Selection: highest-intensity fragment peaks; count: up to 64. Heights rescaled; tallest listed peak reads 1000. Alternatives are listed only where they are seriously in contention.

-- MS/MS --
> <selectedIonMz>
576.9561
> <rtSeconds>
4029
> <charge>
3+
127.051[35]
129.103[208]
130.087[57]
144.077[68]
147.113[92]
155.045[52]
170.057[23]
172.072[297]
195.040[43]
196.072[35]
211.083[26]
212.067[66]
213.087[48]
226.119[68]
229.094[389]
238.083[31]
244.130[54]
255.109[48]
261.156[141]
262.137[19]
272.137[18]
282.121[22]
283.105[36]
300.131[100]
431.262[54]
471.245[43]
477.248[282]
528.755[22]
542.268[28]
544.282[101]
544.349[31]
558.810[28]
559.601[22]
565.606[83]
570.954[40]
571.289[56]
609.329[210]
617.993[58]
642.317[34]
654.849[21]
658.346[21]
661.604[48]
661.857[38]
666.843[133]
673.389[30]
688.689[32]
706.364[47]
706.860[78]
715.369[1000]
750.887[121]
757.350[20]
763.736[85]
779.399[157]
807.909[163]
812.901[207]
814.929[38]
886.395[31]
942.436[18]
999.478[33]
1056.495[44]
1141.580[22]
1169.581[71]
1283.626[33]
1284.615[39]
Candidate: NGGAPDTTARDELGLNK [secure]
Modified residues: none
Calculated monoisotopic mass: 1727.8438 Da
Matched intensity: 69%
Cleavages seen: 12 of 16
Protein: Carbamoyl-phosphate synthase [ammonia], mitochondrial (Cps1, Q8C196)
Residues: 103-119
Taxon: Mus musculus
Precursor neutral mass: 1727.846 Da
Peptide ends: one end was not made by the enzyme
Order not fixed by the main ion series: T8-D11, G14-L15
Assigned peaks:
* 147.11 = y1
* 261.16 = y2
* 431.26 = y4
* 544.35 = y5
* 673.39 = y6
* 558.81 = y10++
* 609.33 = y11++
* 666.84 = y12++
* 715.37 = y13++
* 750.89 = y14++
* 779.40 = y15++
* 807.91 = y16++
* 172.07 = b2
* 229.09 = b3
* 300.13 = b4
* 129.10 = y1-H2O
* 130.09 = y1-NH3
* 244.13 = y2-NH3
* 706.36 = y13-H2O++
* 706.86 = y13-NH3++
* 155.05 = b2-NH3
* 211.08 = b3-H2O
* 212.07 = b3-NH3
* 282.12 = b4-H2O
* 283.11 = b4-NH3
* 144.08 = a2
* 272.14 = a4
* 570.95 = parent-H2O+++
* 213.09 = PD internal
* 226.12 = GAP internal
* 571.29 = parent-H2O+++ 13C

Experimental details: Material from Mus musculus was analysed. Sample conditions: material: primary hepatocytes; genotype: liver-specific Cluh knockout. Digest: trypsin. Instrument used: Q Exactive. Fragmentation used: HCD.